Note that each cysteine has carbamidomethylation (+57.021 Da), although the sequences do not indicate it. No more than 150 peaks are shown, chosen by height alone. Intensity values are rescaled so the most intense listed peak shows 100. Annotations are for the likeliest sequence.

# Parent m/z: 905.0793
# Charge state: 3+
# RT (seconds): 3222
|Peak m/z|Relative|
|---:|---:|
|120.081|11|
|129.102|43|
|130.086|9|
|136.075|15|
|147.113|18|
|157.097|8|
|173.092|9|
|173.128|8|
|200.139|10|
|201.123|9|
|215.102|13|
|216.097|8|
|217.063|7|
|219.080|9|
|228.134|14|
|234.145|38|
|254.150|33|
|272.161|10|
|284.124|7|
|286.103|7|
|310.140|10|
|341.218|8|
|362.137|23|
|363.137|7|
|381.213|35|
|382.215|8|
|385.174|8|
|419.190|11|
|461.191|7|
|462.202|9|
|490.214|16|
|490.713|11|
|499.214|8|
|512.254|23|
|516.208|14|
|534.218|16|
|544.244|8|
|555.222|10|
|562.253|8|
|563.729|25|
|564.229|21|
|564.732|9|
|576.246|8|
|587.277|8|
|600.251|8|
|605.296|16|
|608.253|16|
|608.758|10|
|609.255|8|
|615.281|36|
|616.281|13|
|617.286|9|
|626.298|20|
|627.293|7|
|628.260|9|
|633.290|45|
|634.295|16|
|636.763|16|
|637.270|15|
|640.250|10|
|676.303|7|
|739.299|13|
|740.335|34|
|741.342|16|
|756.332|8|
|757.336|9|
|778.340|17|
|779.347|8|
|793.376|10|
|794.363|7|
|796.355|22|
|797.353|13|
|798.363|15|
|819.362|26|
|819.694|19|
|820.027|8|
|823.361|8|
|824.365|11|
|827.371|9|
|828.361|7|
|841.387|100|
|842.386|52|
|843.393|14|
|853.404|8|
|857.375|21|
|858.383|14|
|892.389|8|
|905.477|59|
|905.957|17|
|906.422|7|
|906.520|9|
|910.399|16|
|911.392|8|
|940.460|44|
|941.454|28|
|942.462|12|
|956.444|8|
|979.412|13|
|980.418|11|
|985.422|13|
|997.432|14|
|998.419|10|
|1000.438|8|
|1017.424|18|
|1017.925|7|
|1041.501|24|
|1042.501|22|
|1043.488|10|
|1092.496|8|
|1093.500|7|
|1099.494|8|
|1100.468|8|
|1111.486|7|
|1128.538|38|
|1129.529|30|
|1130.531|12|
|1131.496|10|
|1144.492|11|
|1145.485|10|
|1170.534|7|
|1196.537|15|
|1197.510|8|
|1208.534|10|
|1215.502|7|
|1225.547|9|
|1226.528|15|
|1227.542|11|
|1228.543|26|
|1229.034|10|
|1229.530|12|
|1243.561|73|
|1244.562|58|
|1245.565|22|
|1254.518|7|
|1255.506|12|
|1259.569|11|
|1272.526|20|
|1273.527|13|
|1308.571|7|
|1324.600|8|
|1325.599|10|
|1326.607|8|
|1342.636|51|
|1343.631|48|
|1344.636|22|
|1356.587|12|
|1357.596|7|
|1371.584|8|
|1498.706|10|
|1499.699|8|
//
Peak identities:
147.11: y1 +K
234.15: y2 +S
381.21: y3 +F
512.25: y4 +M
626.30: y5 +N
740.34: y6 +N
841.39: y7 +T
940.46: y8 +V
1041.50: y9 +T
1128.54: y10 +S
1243.56: y11 +D
1342.64: y12 +V
1498.71: y14 +GV
173.09: b2 +AT
272.16: b3 +V
534.22: b5 +M(ox)D
633.29: b6 +V
796.36: b7 +Y
910.40: b8 +N
997.43: b9 +S
1215.50: b11 +M(ox)A
1272.53: b12 +G
1371.58: b13 +V
129.10: y1-H2O
130.09: y1-NH3
824.37: y7-NH3
1225.55: y11-H2O
1226.53: y11-NH3
1325.60: y12-NH3
254.15: b3-H2O
516.21: b5-H2O
615.28: b6-H2O
778.34: b7-H2O
892.39: b8-H2O
979.41: b9-H2O
1254.52: b12-H2O
1255.51: b12-NH3
605.30: a6
157.10: internal GV
173.13: internal TV-CO
201.12: internal TV
215.10: internal DV
216.10: internal TN
219.08: internal M(ox)A
228.13: internal AGV
362.14: internal VM(ox)D
120.08: imm(F)
136.08: imm(Y)
363.14: internal VM(ox)D M+1
382.22: y3 M+1
616.28: b6-H2O M+1
617.29: b6-H2O M+2
634.30: b6 M+1
741.34: y6 M+1
779.35: b7-H2O M+1
797.35: b7 M+1
842.39: y7 M+1
843.39: y7 M+2
980.42: b9-H2O M+1
1042.50: y9 M+1
1244.56: y11 M+1
1245.57: y11 M+2
1273.53: b12 M+1
1326.61: y12-NH3 M+1
1343.63: y12 M+1
1344.64: y12 M+2
1499.70: y14 M+1
Match: ATVM(ox)DVYNSM(ox)AGVVDSTVTNNMFSK
Estimated confidence: 99%
Theoretical neutral mass: 2712.2081 Da | Mass error: +2.9 ppm | Backbone bonds with an ion: 21 of 24 | Measured neutral mass: 2712.216 Da | Order not shown by the fragments: A1-T2, M4-D5, M10-A11

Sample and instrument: The sample was digested using trypsin. The fragmentation method was HCD.